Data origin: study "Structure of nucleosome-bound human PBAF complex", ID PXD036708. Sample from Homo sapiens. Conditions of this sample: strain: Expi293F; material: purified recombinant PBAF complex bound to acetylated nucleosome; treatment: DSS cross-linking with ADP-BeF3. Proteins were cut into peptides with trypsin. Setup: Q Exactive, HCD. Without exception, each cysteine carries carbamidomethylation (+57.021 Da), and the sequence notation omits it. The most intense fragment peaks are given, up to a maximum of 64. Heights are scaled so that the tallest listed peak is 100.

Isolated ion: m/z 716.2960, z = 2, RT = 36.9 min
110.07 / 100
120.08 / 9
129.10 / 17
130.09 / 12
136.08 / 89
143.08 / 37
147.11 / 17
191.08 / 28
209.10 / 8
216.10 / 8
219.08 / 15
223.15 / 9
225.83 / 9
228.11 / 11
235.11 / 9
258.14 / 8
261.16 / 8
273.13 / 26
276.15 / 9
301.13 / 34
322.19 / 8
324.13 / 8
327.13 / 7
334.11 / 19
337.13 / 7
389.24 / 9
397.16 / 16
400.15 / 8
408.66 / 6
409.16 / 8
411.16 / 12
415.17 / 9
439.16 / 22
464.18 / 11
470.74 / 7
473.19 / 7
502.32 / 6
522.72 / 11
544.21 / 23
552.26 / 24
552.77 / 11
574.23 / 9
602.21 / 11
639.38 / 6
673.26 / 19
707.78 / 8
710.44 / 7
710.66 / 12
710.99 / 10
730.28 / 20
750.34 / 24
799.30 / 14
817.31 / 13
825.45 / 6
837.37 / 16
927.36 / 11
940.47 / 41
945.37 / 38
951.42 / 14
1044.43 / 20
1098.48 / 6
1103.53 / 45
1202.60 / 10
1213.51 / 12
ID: SMDFNSPNDYNK 99%
PTMs: none; Formula: C60H86N16O23S; Calculated mass: 1430.5772 Da; Precursor error: +0.1 ppm; Matched intensity: 28%; Backbone bonds with an ion: 7 of 11; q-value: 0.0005; Protein: AT-rich interactive domain-containing protein 2 (ARID2, Q68CP9); Position in protein: 149-160; Taxon: Homo sapiens
Fragment matches: 147.11 is y1, 261.16 is y2, 750.34 is y6, 837.37 is y7, 951.42 is y8, 1098.48 is y9, 1213.51 is y10, 219.08 is b2, 334.11 is b3, 129.10 is y1-H2O, 130.09 is y1-NH3, 191.08 is a2, 707.78 is precursor-NH3++, 327.13 is int PND, 120.08 is imm F, 136.08 is imm Y